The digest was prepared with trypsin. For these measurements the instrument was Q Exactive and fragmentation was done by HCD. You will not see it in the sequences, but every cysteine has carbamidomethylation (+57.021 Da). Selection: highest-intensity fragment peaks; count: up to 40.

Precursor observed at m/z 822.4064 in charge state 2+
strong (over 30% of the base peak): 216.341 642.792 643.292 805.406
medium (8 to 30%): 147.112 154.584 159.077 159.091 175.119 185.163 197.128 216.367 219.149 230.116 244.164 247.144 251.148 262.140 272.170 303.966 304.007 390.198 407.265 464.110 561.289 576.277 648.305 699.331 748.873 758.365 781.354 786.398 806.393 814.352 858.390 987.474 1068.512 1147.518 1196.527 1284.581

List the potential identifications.
FVIHCNSPIWGADK (firm, 99%)

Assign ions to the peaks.
147.112  y1
159.091  immonium W
219.149  a2
247.144  b2
262.140  y2
390.198  y4
576.277  y5
642.792  y11++
643.292  y11++ isotope
699.331  y12++
748.873  y13++
858.390  b7
987.474  y9
1068.512  b9
1147.518  y10
1284.581  y11

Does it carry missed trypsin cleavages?
No.

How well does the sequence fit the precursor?
Compared with the calculated m/z (822.4036), the error amounts to +3.4 ppm.

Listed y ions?
y1, y2, y4, y5, y9, y10, y11, y12 and y13.

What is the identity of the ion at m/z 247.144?
That's b2 at m/z 247.144, in other words the first 2 residues (FV), charge 1+.